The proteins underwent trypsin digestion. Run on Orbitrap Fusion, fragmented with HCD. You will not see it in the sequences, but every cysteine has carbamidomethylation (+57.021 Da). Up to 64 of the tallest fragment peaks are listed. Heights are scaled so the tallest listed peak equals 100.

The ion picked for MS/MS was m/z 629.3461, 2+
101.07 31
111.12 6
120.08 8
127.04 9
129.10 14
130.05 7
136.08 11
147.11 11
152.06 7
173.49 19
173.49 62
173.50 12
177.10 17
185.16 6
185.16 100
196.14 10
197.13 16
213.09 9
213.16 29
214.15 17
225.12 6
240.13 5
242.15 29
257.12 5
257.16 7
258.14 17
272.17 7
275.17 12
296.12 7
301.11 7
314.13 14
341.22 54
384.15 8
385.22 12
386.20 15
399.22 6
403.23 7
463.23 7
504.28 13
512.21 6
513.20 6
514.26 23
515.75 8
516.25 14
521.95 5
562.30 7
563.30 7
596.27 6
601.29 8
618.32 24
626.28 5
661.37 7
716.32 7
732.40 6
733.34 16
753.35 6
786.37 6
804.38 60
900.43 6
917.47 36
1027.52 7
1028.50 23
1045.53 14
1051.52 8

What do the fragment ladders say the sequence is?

For precursor m/z 629.3461 and charge 2+: neutral mass 1256.678 Da.

y series, read from the C-terminus, beginning at water plus a proton (19.018):
y1 147.11: +128.09 = K
y2 275.17: +128.06 = Q
y3 403.23: +128.06 = Q
y4 504.28: +101.05 = T
y5 618.32: +114.04 = N
y6 733.34: +115.02 = D
y7 804.38: +71.04 = A
y8 917.47: +113.09 = L/I
y9 1045.53: +128.06 = Q
From the final y ion to the whole peptide (MH+): 212.15 = tentatively L/I + V, order unknown

Stepping through the b ions from the N-terminus, beginning from a proton (1.007):
b2 213.16: +212.15 = tentatively L/I + V, order unknown
b3 341.22: +128.06 = Q

Reading, N- to C-terminus: <gap 212.15>QLADNTQQK (unresolved stretches are given as masses). Any L could be I.

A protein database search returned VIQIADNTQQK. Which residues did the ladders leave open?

212.15: VI, 212.152 by calculation
Its calculated mass is 1256.672 Da, and the precursor gives 1256.678.

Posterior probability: 0.99
Peak annotations:
- imm(Q), 101.07
- y1-H2O, 129.10
- y1, 147.11
- a2, 185.16
- b2, 213.16
- int(IQ-CO), 214.15
- int(IQ), 242.15
- int(QQ), 257.12
- y2-H2O, 257.16
- y2-NH3, 258.14
- y2, 275.17
- int(ADN), 301.11
- b3, 341.22
- y3-H2O, 385.22
- y3-NH3, 386.20
- y3, 403.23
- y4, 504.28
- y9-H2O++, 514.26
- y5-NH3, 601.29
- y5, 618.32
- y6-NH3, 716.32
- y6, 733.34
- y7-H2O, 786.37
- y7, 804.38
- y8-NH3, 900.43
- y8, 917.47
- y9-H2O, 1027.52
- y9-NH3, 1028.50
- y9, 1045.53